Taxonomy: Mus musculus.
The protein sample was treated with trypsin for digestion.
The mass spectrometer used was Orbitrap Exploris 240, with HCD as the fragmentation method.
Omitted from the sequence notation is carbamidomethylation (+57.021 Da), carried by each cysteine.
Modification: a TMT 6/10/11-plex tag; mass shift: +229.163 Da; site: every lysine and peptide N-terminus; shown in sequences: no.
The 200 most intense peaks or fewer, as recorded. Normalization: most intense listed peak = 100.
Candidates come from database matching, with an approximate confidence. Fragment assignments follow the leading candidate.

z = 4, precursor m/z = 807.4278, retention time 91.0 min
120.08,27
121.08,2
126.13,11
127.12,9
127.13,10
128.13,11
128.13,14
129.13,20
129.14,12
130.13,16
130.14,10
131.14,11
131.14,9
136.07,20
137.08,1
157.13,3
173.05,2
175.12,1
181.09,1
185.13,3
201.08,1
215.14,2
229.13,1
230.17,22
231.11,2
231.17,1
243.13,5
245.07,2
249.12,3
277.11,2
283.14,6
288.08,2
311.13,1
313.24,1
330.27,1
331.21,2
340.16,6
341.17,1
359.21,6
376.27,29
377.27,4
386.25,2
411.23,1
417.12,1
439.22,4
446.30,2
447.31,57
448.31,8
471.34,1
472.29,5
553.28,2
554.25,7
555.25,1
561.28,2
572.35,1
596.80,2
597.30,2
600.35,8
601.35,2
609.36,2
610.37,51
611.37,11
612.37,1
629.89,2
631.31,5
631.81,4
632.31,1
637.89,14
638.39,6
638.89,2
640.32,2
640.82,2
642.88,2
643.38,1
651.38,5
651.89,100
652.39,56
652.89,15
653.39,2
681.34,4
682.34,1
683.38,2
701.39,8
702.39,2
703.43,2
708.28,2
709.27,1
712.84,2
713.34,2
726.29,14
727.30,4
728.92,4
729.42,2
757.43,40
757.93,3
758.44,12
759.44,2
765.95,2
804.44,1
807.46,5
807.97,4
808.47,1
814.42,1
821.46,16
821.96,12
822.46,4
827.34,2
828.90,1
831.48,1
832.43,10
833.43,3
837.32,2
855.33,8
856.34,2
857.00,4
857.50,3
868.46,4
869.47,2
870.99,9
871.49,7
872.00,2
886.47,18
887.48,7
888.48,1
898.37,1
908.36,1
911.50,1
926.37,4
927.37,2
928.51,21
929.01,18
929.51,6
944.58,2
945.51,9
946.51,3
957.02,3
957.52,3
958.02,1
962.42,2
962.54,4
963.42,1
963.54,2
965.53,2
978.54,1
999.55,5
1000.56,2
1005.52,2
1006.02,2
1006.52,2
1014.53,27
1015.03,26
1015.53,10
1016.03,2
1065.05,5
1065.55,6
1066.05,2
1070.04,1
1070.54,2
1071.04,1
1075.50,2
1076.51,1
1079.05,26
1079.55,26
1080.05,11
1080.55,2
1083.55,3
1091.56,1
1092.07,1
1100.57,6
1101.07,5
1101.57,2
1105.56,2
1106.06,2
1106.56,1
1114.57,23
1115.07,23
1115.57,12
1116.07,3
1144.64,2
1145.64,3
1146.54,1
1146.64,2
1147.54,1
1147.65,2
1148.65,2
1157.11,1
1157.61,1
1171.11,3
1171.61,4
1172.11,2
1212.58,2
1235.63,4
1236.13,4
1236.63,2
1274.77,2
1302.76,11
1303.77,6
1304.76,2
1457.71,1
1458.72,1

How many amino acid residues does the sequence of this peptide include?
23 amino acid residues.

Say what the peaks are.
immonium F 120.08, immonium F M+1 121.08, reporter 126.13, reporter 127.12, reporter 127.13, reporter 128.13, reporter 128.13, reporter 129.13, reporter 129.14, reporter 130.13, reporter 130.14, reporter 131.14, reporter 131.14, immonium Y 136.07, immonium Y M+1 137.08, internal AL-CO 157.13, internal DG 173.05, internal AL 185.13, internal EA 201.08, internal LE-CO 215.14, whole tag 230.17, whole tag M+1 231.17, internal LE 243.13, internal DE 245.07, internal EF-CO 249.12, internal EF 277.11, internal FY-CO 283.14, internal DGD 288.08, internal FY 311.13, a1 331.21, internal PGGQ 340.16, b1 359.21, y1 376.27, y1 M+1 377.27, internal DGDE 417.12, internal PGGQV 439.22, y2 447.31, y2 M+1 448.31, internal LK 471.34, b2 472.29, internal PGGQVD 554.25, internal PGGQVD M+1 555.25, a3 572.35, b3 600.35, b3 M+1 601.35, y3 610.37, y3 M+1 611.37, y3 M+2 612.37, b7-H2O²⁺ 642.88, b7²⁺ 651.89, b7²⁺ M+1 652.39, b7²⁺ M+2 652.89, b7²⁺ M+3 653.39, b4-H2O 683.38, b4 701.39, b4 M+1 702.39, internal TMLK 703.43, b9²⁺ 728.92, b9²⁺ M+1 729.42, y4 757.43, y4 M+1 758.44, y4 M+2 759.44, a5 804.44, b5-H2O 814.42, b11²⁺ 821.46, b11²⁺ M+1 821.96, b11²⁺ M+2 822.46, b5 832.43, b5 M+1 833.43, y5-H2O 868.46, y5-H2O M+1 869.47, b12²⁺ 870.99, b12²⁺ M+1 871.49, b12²⁺ M+2 872.00, y5 886.47, y5 M+1 887.48, y5 M+2 888.48, b13²⁺ 928.51, b13²⁺ M+1 929.01, b13²⁺ M+2 929.51, b6 945.51, b6 M+1 946.51, b14²⁺ 957.02, b14²⁺ M+1 957.52, b14²⁺ M+2 958.02, y6 999.55, y6 M+1 1000.56, b15-H2O²⁺ 1005.52, b15-NH3²⁺ 1006.02, b15-NH3²⁺ M+1 1006.52, b15²⁺ 1014.53, b15²⁺ M+1 1015.03, b15²⁺ M+2 1015.53, b15²⁺ M+3 1016.03, b16-H2O²⁺ 1070.04, b16-H2O²⁺ M+1 1070.54, b16-H2O²⁺ M+2 1071.04, b16²⁺ 1079.05, b16²⁺ M+1 1079.55, b16²⁺ M+2 1080.05, b16²⁺ M+3 1080.55, b17-H2O²⁺ 1105.56, b17-H2O²⁺ M+1 1106.06, b17-H2O²⁺ M+2 1106.56, b17²⁺ 1114.57, b17²⁺ M+1 1115.07, b17²⁺ M+2 1115.57, b17²⁺ M+3 1116.07, b18²⁺ 1171.11, b18²⁺ M+1 1171.61, b18²⁺ M+2 1172.11, b19²⁺ 1235.63, b19²⁺ M+1 1236.13, b19²⁺ M+2 1236.63, a7 1274.77, b7 1302.76, b7 M+1 1303.77, b7 M+2 1304.76

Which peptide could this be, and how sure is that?
ELQTMLKPGGQVDGDEALEFYAK
Certainty: 99%
Another precursor seems to contribute: ADHQPLTEASYVNLPTIALCNTDSPLR, 4+, precursor 807.15. Ions: y1 175.12, b3 553.28, b4 681.34, y8 962.42, y9 1075.50, y10 1146.54, y13 1457.71